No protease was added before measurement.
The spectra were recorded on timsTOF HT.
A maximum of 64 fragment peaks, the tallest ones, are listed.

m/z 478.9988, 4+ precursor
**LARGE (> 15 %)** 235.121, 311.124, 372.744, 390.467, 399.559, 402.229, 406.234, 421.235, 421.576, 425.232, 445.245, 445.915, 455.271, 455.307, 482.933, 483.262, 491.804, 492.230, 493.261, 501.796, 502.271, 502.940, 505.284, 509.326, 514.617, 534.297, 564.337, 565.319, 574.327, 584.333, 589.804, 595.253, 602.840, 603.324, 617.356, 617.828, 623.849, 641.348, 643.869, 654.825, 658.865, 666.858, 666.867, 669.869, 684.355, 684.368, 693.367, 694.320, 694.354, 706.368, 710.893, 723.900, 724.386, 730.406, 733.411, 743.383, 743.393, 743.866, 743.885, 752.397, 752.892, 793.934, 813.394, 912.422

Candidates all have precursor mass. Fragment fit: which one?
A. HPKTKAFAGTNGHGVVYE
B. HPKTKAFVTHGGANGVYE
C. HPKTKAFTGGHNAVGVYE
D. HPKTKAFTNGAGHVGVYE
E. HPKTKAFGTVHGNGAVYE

Result: B, HPKTKAFVTHGGANGVYE.

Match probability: 0.99
Ions assigned:
mz,ion
311.124,y2
743.885,b15-17^2+
752.397,b15^2+
743.393,b15-18^2+
421.235,b12^3+
602.840,b11^2+
235.121,b2
402.229,b11^3+
455.271,b8^2+
565.319,b10-18^2+
574.327,b10^2+
482.933,b14^3+
666.858,b13^2+
723.900,b14^2+